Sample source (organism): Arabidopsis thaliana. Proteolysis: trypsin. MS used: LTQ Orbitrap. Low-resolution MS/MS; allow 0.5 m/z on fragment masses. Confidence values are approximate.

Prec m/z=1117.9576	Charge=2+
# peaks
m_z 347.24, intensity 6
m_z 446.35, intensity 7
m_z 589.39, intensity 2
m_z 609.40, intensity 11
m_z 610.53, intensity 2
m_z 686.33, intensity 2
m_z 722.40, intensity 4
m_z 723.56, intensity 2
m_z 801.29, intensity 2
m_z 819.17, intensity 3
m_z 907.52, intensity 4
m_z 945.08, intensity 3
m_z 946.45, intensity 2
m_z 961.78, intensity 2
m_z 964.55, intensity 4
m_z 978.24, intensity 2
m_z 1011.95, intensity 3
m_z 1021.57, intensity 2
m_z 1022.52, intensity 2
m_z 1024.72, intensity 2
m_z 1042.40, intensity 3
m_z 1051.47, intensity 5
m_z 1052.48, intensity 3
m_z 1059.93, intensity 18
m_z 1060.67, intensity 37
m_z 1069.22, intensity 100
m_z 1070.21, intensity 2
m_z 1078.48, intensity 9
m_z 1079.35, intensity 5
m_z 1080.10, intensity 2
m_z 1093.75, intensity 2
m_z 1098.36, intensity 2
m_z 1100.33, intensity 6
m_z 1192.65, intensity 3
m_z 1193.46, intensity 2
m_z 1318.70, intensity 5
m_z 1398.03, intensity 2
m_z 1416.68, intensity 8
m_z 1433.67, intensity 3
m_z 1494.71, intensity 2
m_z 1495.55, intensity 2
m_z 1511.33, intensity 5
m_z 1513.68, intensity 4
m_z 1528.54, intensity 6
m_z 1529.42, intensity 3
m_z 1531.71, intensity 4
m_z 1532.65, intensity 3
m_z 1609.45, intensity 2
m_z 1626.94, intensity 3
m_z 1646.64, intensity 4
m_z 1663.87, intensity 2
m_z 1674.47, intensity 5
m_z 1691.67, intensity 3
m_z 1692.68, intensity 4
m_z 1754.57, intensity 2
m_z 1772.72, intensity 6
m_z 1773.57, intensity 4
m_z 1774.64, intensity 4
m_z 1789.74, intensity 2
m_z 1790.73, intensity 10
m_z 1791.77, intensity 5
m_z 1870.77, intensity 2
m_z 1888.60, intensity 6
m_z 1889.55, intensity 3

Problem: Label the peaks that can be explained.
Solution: 347.24 y3, 446.35 y4, 609.40 y5, 610.53 y5 isotope, 722.40 y6, 723.56 y6 isotope, 801.29 b7-H2O, 819.17 b7, 907.52 y8, 964.55 y9, 1011.95 y20-H3PO4++, 1021.57 y10, 1060.67 y20++ or y11-H2O, 1069.22 precursor-H3PO4++, 1078.48 y11, 1079.35 y11 isotope, 1192.65 y12, 1193.46 y12 isotope, 1318.70 y14-H3PO4, 1416.68 y14, 1433.67 y15-H3PO4, 1495.55 b15-H2O, 1513.68 y15-H2O, 1528.54 b16-H3PO4, 1529.42 b16-H3PO4 isotope, 1531.71 y15, 1532.65 y15 isotope, 1609.45 b16-NH3, 1646.64 y16, 1663.87 y17-H3PO4, 1691.67 b17-H3PO4, 1692.68 b17-H3PO4 isotope, 1772.72 b17-NH3, 1773.57 b17-NH3 isotope, 1789.74 b17, 1790.73 b18-H3PO4, 1791.77 b18-H3PO4 isotope, 1870.77 b18-H2O, 1888.60 b18, 1889.55 b18 isotope

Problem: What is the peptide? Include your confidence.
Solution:
#1 NTEEDDDGS[Phospho]NGGGGQLYVSLK | 99%

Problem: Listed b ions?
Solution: b7, b17 and b18.

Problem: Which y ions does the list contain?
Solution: y3, y4, y5, y6, y8, y9, y10, y11, y12, y14, y15 and y16.

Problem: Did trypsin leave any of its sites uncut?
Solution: The peptide contains none.